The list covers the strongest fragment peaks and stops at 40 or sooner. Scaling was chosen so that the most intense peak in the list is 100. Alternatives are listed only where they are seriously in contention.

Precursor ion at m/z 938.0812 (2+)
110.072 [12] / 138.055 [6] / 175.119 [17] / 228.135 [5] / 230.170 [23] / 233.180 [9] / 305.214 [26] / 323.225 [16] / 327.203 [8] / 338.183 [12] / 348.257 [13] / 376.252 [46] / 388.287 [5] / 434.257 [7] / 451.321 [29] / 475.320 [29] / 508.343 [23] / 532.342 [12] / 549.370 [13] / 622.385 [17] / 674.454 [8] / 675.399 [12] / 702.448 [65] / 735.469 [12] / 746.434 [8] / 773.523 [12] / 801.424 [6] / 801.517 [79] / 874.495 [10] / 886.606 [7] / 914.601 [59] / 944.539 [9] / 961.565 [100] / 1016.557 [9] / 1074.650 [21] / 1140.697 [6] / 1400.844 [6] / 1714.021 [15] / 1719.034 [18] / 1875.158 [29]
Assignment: (+304.21)-AVGK(+42.01)VIPELNGK(+304.21)
Posterior probability: 90%
Mods: a TMTpro tag on the N-terminus, acetylation on K4 and a TMTpro tag on K12 | Theoretical neutral mass: 1874.1486 Da | Share of listed intensity explained: 76% | Protein match: Glyceraldehyde-3-phosphate dehydrogenase (GAPDH, P04406) | Species: Homo sapiens | Order taken from the database: P7-E8
Peak assignments:
m/z 961.565: y6
m/z 801.517: b5
m/z 702.448: b4
m/z 914.601: b6
m/z 376.252: b1
m/z 1875.158: p
m/z 451.321: y1
m/z 475.320: b2
m/z 305.214: whole tag
m/z 508.343: y2
m/z 1074.650: y7
m/z 622.385: y3
m/z 348.257: a1
m/z 532.342: b3
m/z 773.523: a5
m/z 735.469: y4
m/z 944.539: y6-17
m/z 327.203: internal-VGK(+42.01)
m/z 674.454: a4
m/z 886.606: a6
m/z 1140.697: b8
m/z 1400.844: y10
m/z 228.135: internal-GK(+42.01)

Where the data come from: Species: Homo sapiens. Digest: trypsin. MS/MS acquired on Q Exactive HF-X. Where isotope peaks gave a fragment's charge, it was converted to its singly charged m/z.